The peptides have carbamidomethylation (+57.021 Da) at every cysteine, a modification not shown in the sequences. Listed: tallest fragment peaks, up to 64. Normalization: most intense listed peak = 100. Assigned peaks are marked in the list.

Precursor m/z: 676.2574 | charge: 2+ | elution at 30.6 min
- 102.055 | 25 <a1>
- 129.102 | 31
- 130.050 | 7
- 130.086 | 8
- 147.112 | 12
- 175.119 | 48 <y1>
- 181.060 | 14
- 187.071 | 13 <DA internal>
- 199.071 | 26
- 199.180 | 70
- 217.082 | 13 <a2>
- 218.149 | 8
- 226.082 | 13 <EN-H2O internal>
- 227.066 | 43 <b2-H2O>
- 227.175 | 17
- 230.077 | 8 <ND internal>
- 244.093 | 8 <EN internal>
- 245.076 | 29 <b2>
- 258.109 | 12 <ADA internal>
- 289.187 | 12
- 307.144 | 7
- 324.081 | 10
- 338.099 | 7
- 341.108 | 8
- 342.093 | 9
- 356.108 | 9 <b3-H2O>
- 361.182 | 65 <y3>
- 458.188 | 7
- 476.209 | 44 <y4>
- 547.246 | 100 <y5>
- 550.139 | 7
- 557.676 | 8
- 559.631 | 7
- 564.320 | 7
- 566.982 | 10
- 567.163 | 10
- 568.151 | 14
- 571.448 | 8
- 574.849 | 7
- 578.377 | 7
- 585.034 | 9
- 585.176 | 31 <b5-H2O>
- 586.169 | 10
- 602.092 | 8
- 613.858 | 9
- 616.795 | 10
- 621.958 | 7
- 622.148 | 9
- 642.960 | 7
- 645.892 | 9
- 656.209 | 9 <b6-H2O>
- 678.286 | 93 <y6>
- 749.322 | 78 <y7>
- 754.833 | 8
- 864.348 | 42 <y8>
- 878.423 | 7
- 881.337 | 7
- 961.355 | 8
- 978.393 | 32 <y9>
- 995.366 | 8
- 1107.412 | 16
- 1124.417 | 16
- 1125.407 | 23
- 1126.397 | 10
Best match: EDENDAMADADR [firm, 99%]
Mods: none | Chemical formula: C50H78N16O26S | Precursor error: +0.6 ppm | Matched intensity: 58% | Bond coverage: 9 of 11 | Protein match: Protein MENT (MENT, Q9BUN1) | Location: 65-76 | Species: Homo sapiens | Observed mass: 1350.500 Da | Residues the ladder does not order: E1-D2, A10-D11

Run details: The material is from Homo sapiens. The sample: material: ejaculated spermatozoa. Method used for fragmentation: HCD.